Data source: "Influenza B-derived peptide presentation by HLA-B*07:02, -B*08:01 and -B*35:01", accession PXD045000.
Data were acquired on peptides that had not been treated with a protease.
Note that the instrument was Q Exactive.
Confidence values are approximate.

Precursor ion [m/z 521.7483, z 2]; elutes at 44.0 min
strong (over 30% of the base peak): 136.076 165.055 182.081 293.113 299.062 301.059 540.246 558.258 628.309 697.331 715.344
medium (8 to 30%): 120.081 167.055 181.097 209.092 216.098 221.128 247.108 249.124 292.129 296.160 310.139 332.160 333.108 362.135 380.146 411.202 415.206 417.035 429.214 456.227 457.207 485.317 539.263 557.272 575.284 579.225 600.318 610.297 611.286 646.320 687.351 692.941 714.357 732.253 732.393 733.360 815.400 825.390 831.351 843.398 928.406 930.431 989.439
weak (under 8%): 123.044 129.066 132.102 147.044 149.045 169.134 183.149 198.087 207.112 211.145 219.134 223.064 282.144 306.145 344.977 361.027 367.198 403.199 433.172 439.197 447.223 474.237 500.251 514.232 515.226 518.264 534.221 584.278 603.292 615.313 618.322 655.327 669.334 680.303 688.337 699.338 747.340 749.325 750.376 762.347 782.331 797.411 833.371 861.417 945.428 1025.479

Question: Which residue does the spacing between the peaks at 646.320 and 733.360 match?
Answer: The match is serine (S): gap 87.040, residue mass 87.032.

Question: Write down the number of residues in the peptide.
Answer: The peptide has 9 residues.

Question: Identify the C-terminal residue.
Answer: It is tyrosine (Y).

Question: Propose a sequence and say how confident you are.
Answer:
#1 QPTFTASQY, probability 0.99

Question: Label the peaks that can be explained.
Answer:
y_1	182.081
y_2	310.139
b_4	474.237
b_5	575.284
b_6	646.320
b_7	733.360
b_8	861.417
y_2-H2O	292.129
y_2-NH3	293.113
y_3-NH3	380.146
b_2-NH3	209.092
b_4-H2O	456.227
b_4-NH3	457.207
b_5-H2O	557.272
b_5-NH3	558.258
b_6-H2O	628.309
b_7-H2O	715.344
b_8-H2O	843.398
a_6	618.322
internal-PTFT	447.223
internal-PTFTA	518.264
Imm-F	120.081
Imm-Y	136.076

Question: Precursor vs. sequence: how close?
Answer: Theoretical m/z = 521.7456, thus error = +5.1 ppm.

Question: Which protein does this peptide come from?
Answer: E3 ubiquitin-protein ligase UBR4 (UBR4, Q5T4S7), residues 3848 to 3856.

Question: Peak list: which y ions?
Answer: y1 and y2.